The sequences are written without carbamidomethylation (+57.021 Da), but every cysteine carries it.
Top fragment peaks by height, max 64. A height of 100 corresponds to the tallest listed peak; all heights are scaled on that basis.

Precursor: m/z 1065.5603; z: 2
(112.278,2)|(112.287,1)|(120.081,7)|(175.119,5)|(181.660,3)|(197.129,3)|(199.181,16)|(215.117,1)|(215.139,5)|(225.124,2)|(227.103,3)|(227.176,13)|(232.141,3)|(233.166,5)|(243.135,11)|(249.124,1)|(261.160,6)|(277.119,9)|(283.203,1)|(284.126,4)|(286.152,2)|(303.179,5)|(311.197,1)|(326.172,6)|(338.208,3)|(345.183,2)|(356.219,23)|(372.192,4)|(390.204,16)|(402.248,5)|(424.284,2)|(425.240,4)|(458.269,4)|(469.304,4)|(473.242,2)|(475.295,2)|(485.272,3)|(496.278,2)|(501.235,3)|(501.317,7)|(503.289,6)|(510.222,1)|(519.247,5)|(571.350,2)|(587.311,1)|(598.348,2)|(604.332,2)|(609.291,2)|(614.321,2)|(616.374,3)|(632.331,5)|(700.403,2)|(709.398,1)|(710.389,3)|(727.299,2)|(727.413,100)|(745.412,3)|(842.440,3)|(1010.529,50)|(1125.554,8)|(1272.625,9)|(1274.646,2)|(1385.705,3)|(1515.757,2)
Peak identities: 175.119 y1 | 232.141 y2 | 303.179 y3 | 402.248 y4 | 501.317 y5 | 727.413 y7 | 842.440 y8 | 1010.529 y10 | 1125.554 y11 | 1272.625 y12 | 1385.705 y13 | 227.176 b2 | 356.219 b3 | 469.304 b4 | 616.374 b5 | 745.412 b6 | 215.117 y2-NH3 | 286.152 y3-NH3 | 709.398 y7-H2O | 710.389 y7-NH3 | 338.208 b3-H2O | 199.181 a2 | 215.139 int. IE-CO | 225.124 int. IE-H2O | 227.103 int. PE | 233.166 int. LF-CO | 243.135 int. IE | 249.124 int. FE-CO | 261.160 int. LF | 277.119 int. FE | 284.126 int. DPA | 326.172 int. PEV | 372.192 int. ELF-H2O | 390.204 int. ELF | 425.240 int. PEVV | 473.242 int. LFDP | 496.278 int. PEVVA | 503.289 int. IELF | 510.222 int. PADPE | 519.247 int. ELFE | 609.291 int. PADPEV | 120.081 immonium F
Possible peptides: {"LIELFELFDPADPEVVAGR": "99%"}
Mods: none
Molecular formula: C99H152N22O30
Precursor error: +0.7 ppm
Matched intensity: 88%
Bonds covered: 15 of 18
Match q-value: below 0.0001
Protein: Uncharacterized protein Rv1324 (Rv1324, P9WG61)
Species: Mycobacterium tuberculosis
Measured neutral mass: 2129.106 Da
Residues whose order the peaks leave open: P10-A11, P13-E14

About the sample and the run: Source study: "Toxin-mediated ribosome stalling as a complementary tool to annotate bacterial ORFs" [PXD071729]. Sample organism: Mycobacterium tuberculosis H37Rv. The sample was digested using trypsin. Spectra from Orbitrap Eclipse.